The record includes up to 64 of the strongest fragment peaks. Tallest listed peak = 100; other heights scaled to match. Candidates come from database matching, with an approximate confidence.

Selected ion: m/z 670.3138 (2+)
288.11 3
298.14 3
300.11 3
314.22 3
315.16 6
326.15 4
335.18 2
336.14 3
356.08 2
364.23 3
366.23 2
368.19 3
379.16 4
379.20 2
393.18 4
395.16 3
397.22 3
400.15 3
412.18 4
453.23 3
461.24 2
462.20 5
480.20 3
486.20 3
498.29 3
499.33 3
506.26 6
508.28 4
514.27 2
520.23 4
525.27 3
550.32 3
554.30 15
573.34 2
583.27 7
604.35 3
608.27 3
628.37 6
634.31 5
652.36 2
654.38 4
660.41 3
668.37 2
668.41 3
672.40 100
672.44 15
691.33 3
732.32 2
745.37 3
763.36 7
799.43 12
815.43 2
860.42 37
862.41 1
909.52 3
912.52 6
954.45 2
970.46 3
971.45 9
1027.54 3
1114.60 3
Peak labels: internal SYQ (379.16) | y3+ (393.18) | b4-H2O+ (462.20) | b4+ (480.20) | y4+ (506.26) | internal PEGAID (583.27) | y6+ (634.31) | y7-H2O+ (745.37) | y7+ (763.36) | y8+ (860.42) | y9-H2O+ (970.46) | y9-NH3+ (971.45)
Candidate: TSYQPEGAIDMK
ID confidence: 0.90
Modified residues: none
Molecular formula: C57H90N14O21S
Calculated mass: 1338.6126 Da
Intensity explained: 25%
Bond coverage: 5 of 11
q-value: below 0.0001
Precursor neutral mass: 1338.613 Da
Residues the ladder does not order: T1-Q4, G7-A8, D10-K12

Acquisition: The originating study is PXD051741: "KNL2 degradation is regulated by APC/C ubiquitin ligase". Origin (species): Arabidopsis thaliana. Sample conditions: extract: IgG bead affinity purification, in-gel tryptic digest. The proteins had been digested by trypsin. Acquired on maXis.